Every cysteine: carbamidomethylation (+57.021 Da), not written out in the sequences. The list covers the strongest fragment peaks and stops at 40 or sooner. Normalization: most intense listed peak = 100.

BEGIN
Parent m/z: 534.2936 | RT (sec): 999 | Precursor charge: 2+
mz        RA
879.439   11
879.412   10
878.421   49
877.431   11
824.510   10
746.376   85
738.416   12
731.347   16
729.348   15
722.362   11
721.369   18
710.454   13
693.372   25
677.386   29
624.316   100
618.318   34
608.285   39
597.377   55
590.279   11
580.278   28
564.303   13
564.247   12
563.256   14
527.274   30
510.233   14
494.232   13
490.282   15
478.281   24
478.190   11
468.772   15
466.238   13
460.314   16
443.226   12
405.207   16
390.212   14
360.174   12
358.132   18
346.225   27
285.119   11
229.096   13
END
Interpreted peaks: 460.314 -> y4, 597.377 -> y5, 710.454 -> y6, 824.510 -> y7, 358.132 -> b4, 608.285 -> b6, 721.369 -> b7, 468.772 -> y8-NH3++, 590.279 -> b6-H2O, 693.372 -> a7, 478.281 -> int NIHI
Plausible peptides:
* GGENIHIISK (confidence 99%)
Mods: none; Error: -4.2 ppm; Share of listed intensity explained: 27%; Bonds covered: 5 of 9; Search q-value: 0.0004; Protein: Pyruvate kinase I (pykF, P0AD62); Protein positions: 211-220; Organism: Escherichia coli; Specificity: one end was not made by the enzyme; Residues whose order the peaks leave open: G1-E3, I8-K10

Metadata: Species in the dataset: Saccharomyces cerevisiae and Escherichia coli str. K-12 substr. W3110. The sample: extract: newly synthesised protein eluate (amino acid-blocked streptavidin beads). Cleaved with trypsin. Data acquired on Bruker Daltonics timsTOF series.